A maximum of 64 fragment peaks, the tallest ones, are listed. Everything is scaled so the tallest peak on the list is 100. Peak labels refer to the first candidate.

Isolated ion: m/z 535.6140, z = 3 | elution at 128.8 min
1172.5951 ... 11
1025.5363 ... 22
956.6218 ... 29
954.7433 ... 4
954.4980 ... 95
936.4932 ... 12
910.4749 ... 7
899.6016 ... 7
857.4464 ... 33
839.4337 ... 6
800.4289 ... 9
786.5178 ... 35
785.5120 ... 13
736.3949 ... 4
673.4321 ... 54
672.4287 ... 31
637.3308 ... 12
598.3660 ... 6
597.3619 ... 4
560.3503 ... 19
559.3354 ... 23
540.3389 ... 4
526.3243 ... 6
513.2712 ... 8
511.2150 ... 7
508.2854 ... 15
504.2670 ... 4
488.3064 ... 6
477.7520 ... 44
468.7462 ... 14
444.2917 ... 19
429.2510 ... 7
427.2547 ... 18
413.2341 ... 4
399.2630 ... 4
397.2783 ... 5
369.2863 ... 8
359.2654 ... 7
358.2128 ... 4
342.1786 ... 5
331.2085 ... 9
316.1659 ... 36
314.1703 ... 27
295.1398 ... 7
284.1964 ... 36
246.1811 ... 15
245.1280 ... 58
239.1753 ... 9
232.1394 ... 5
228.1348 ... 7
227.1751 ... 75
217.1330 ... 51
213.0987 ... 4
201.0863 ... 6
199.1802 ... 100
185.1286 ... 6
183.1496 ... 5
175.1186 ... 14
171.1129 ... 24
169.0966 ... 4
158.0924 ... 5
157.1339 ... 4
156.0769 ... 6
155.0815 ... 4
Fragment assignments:
175.1186 y1
508.2854 y4
637.3308 y5
736.3949 y6
228.1348 b3
158.0924 y1-NH3
Plausible peptides:
* GAVVQLADDVEGYLR - fairly confident
Calculated monoisotopic mass: 1603.8206 Da
Precursor error: -0.3 ppm
Matched intensity: 5%
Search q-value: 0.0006
From protein: 30S ribosomal protein S1 (rpsA, Q1LQG8)
Location: 470-484
Probably co-isolated: LGLILAEIVK, charge 2, m/z 534.86; its peaks: b2 171.1129, y2 246.1811, b3 284.1964, y3 359.2654, b4 397.2783, y4 488.3064, y6 672.4287, y7 785.5120

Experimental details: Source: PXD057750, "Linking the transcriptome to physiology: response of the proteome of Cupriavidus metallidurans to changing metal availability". The sample was sourced from Cupriavidus metallidurans CH34. Recorded for this sample: medium: Tris-buffered mineral salt medium with sodium gluconate. The digesting enzyme was trypsin. These are HCD spectra acquired on Orbitrap Exploris 480.